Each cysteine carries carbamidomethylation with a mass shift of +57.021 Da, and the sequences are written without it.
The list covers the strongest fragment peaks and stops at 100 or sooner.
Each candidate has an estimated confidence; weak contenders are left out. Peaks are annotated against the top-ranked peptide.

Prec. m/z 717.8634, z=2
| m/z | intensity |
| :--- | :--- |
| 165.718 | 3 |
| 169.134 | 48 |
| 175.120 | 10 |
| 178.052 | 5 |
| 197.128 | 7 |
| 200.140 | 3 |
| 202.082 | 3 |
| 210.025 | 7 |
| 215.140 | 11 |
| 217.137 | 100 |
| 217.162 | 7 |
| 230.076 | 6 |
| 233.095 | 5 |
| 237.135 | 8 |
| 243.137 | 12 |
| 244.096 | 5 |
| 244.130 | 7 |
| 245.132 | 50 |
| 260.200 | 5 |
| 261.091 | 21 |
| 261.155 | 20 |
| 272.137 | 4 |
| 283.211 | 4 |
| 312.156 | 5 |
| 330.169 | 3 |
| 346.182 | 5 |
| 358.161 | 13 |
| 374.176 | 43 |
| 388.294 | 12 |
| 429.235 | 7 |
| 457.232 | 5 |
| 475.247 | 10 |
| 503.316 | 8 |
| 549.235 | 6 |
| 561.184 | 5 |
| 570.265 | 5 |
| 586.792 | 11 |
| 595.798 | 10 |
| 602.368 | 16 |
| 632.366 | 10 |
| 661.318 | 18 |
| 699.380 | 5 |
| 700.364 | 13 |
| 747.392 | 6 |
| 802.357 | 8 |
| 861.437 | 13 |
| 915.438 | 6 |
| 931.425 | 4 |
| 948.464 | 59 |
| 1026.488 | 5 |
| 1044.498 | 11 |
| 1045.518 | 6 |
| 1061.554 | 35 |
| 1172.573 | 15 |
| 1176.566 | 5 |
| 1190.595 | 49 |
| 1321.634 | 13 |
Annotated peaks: 260.200 y(2) +IK; 388.294 y(3) +K; 503.316 y(4) +D; 632.366 y(5) +E; 747.392 y(6) +D; 861.437 y(7) +N; 948.464 y(8) +S; 1061.554 y(9) +L; 1190.595 y(10) +E; 595.798 y(10)(2+); 1321.634 y(11) +M; 661.318 y(11)(2+); 245.132 b(2) +IM; 374.176 b(3) +E; 931.425 y(8)-NH3; 1172.573 y(10)-H2O; 586.792 y(10)-H2O(2+); 217.137 a(2); 346.182 a(3); 202.082 internal-SN; 215.140 internal-EL-CO; 230.076 internal-ND; 233.095 internal-ME-CO; 243.137 internal-EL; 244.130 internal-DK; 261.091 internal-ME; 312.156 internal-ELS-H2O; 330.169 internal-ELS
Sequence: IMELSNDEDKIK (99%)
Molecular formula: C60H103N15O23S; Precursor mass error: +3.5 ppm; Bonds covered: 10 of 11; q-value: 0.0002; Residues whose order the peaks leave open: I11-K12

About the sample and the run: Recorded for this sample: organism: Plasmodium falciparum; strain: NF54; extract: streptavidin pull-down of biotinylated proteins; method: nanoLC-MS/MS Orbitrap Exploris 480 DDA positive mode. Protease used: trypsin. Peptide fragmentation: HCD.